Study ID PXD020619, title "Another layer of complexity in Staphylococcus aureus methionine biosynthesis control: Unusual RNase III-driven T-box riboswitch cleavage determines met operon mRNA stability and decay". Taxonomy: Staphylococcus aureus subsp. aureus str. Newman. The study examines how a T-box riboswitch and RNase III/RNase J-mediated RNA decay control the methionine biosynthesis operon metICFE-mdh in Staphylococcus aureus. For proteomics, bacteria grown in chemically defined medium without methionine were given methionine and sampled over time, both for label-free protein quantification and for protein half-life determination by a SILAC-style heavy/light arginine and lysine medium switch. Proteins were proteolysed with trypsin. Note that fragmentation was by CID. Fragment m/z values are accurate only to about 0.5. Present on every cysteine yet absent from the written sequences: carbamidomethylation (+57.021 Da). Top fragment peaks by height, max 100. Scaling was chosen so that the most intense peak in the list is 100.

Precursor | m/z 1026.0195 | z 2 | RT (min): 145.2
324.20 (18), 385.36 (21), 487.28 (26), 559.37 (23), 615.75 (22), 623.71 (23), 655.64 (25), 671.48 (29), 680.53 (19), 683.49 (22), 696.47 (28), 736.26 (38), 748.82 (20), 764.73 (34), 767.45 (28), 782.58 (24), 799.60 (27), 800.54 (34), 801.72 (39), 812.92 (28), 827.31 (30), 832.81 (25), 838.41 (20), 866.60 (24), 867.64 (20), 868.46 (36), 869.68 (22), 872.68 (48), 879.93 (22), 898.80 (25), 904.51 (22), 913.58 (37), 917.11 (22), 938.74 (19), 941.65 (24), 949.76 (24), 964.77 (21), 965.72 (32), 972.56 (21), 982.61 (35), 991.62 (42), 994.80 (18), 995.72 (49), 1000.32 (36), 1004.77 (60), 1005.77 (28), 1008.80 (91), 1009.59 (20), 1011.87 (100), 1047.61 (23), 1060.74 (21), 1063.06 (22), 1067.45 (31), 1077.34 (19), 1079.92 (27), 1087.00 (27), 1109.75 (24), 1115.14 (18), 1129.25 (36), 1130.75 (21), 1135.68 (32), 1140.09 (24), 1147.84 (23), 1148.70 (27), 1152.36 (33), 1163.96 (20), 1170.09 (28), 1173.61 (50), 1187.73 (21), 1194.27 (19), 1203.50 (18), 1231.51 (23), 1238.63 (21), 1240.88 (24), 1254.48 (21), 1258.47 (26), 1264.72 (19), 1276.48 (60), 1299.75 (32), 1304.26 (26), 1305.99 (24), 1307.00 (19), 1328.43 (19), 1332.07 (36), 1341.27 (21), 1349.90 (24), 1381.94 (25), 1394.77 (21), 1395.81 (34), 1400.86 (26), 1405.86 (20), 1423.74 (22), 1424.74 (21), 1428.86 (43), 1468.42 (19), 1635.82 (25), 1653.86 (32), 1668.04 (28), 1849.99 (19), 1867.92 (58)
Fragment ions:
- 385.36: y3
- 671.48: y6
- 782.58: y7-H2O
- 800.54: y7
- 827.31: y14(2+)
- 904.51: b8
- 913.58: y8
- 991.62: b9
- 1060.74: y9
- 1130.75: y10-NH3
- 1147.84: y10
- 1405.86: y12-NH3
- 1635.82: y14-NH3
- 1849.99: b17-NH3
Best match: DALVTEFQSFLENTATVR[Label:13C(6)15N(4)]
Confidence: 55%
Lower-ranked matches: other, probability 45%
Observed mass: 2050.024 Da